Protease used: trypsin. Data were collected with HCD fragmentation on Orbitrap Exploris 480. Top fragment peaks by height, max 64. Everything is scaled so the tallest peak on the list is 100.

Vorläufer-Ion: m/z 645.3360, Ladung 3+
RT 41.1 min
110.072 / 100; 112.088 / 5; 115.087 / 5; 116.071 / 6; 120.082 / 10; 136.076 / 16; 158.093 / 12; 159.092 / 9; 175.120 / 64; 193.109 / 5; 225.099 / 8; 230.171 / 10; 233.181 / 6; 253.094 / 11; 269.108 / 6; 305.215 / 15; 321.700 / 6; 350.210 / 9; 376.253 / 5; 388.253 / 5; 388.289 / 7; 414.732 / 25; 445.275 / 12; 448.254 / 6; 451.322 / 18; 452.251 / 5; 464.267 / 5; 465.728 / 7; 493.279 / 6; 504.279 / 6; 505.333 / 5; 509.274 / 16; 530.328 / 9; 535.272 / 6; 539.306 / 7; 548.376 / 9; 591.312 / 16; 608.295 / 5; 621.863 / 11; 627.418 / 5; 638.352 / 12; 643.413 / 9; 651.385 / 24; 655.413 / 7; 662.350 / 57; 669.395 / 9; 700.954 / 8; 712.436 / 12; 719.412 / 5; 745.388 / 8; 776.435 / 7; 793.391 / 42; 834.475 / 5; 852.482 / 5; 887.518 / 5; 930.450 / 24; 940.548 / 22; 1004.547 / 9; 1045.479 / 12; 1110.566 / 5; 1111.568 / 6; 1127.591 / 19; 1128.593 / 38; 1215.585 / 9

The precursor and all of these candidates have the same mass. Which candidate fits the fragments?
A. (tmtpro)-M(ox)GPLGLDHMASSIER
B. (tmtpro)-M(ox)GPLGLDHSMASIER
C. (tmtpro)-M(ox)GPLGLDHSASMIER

Pick A, (tmtpro)-M(ox)GPLGLDHMASSIER. Ion types: b and y; matched: 15 for A, 13 for B and 12 for C.

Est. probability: 99%
Peak annotations: 110.072 imm(H) | 112.088 imm(R-NH3) | 158.093 y1-NH3 | 175.120 y1 | 225.099 DH-CO internal | 253.094 DH internal | 269.108 HM internal | 305.215 tag ion | 445.275 b2-CH4SO | 452.251 b1 | 465.728 y8²⁺ | 504.279 y4 | 509.274 b2 | 591.312 y5 | 608.295 y11²⁺ | 655.413 b4-CH4SO | 662.350 y6 | 712.436 b5-CH4SO | 719.412 b4 | 776.435 b5 | 793.391 y7 | 930.450 y8 | 940.548 b7-CH4SO | 1004.547 b7 | 1045.479 y9 | 1215.585 y11